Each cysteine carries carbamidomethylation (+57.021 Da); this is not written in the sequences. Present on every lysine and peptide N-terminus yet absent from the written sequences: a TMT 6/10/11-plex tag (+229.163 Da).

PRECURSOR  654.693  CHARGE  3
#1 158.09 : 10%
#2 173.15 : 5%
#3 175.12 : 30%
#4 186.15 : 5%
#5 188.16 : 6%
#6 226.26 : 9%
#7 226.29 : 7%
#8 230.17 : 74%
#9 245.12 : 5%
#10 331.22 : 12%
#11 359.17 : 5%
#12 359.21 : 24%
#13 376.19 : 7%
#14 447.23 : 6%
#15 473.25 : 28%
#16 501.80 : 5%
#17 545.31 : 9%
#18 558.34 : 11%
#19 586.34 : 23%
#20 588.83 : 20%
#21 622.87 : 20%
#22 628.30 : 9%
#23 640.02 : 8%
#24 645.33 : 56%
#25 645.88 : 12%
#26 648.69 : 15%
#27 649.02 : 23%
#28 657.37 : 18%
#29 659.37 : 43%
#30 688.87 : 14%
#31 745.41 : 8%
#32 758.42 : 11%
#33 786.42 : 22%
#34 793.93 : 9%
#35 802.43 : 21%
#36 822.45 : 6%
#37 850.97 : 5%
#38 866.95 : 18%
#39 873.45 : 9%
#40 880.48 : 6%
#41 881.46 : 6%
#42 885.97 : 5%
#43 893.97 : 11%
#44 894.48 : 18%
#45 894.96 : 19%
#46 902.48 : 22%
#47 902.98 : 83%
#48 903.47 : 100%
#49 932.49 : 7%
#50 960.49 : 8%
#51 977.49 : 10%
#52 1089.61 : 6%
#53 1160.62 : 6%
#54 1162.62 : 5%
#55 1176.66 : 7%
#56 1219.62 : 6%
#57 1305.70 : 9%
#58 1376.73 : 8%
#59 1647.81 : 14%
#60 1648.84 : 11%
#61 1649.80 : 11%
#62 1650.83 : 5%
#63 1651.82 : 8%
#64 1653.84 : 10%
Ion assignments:
| m/z | ion |
|---|---|
| 158.09 | y1-NH3 |
| 175.12 | y1 |
| 230.17 | tag ion |
| 245.12 | y2-NH3 |
| 331.22 | a1 |
| 359.17 | y4-NH3 |
| 359.21 | b1 |
| 376.19 | y4 |
| 447.23 | y5 |
| 473.25 | b2 |
| 501.80 | y8 2+ |
| 545.31 | y9 2+ |
| 558.34 | a3 |
| 586.34 | b3 |
| 588.83 | y10 2+ |
| 628.30 | y7-NH3 |
| 645.33 | y7 |
| 648.69 | precursor-H2O 3+ |
| 649.02 | precursor-NH3 3+ |
| 657.37 | b4 |
| 659.37 | b8 2+ |
| 688.87 | y12 2+ |
| 745.41 | y13 2+ |
| 758.42 | b10 2+ |
| 786.42 | b5 |
| 793.93 | b11 2+ |
| 802.43 | y14 2+ |
| 822.45 | b12 2+ |
| 850.97 | b13 2+ |
| 873.45 | b6 |
| 885.97 | b14-NH3 2+ |
| 894.48 | b14 2+ |
| 932.49 | a7 |
| 960.49 | b7 |
| 1089.61 | y9 |
| 1176.66 | y10 |
| 1305.70 | y11 |
| 1376.73 | y12 |
Proposed peptides: {"ENLAESSKPTAGGSR": "99%"}
Modifications: only the fixed ones
Formula: C76[13C]8H142N22[15N]2O29
Calculated monoisotopic mass: 1961.0584 Da
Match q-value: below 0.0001
Species: Homo sapiens
Neutral mass: 1961.057 Da

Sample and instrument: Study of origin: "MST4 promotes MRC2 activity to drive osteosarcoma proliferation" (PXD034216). Sample organism: Homo sapiens. Recorded for this sample: strain: SaOS-2; material: osteosarcoma cells; tmt mix: MST4 overexpression and empty vector control, three replicates each. Protease used: trypsin. Recorded with HCD fragmentation (instrument: Orbitrap Fusion).